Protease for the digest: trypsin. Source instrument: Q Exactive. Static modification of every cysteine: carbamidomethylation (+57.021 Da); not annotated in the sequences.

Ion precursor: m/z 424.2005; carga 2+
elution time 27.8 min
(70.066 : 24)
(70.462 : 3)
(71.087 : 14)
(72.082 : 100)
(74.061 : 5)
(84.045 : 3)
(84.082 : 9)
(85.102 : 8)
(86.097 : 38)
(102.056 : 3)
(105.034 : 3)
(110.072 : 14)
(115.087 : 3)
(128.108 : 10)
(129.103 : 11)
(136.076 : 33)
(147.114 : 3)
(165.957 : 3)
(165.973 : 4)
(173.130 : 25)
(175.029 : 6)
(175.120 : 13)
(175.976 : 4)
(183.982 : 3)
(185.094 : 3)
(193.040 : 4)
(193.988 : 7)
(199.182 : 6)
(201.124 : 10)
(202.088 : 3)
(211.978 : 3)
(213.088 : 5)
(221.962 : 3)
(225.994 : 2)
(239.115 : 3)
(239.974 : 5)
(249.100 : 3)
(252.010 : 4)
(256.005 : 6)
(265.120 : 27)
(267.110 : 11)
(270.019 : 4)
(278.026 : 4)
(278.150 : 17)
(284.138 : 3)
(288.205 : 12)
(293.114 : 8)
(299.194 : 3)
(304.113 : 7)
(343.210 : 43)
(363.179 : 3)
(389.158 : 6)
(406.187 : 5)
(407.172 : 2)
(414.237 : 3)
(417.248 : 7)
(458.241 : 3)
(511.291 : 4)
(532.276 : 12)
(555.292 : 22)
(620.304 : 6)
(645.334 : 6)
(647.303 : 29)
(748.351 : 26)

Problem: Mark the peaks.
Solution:
175.120,y1 +R
343.210,y3 +PA
458.241,y4 +D
555.292,y5 +P
278.150,y5^2
293.114,b2 +YE
265.120,a2
70.066,imm P
84.045,imm E-H2O
102.056,imm E
136.076,imm Y

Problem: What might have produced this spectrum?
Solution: YEPDPAR - 85%
Another precursor seems to contribute: VTDDEIR [z=2] - b2 201.124, y2 288.205, y3 417.248, y4 532.276, y5 647.303, y6 748.351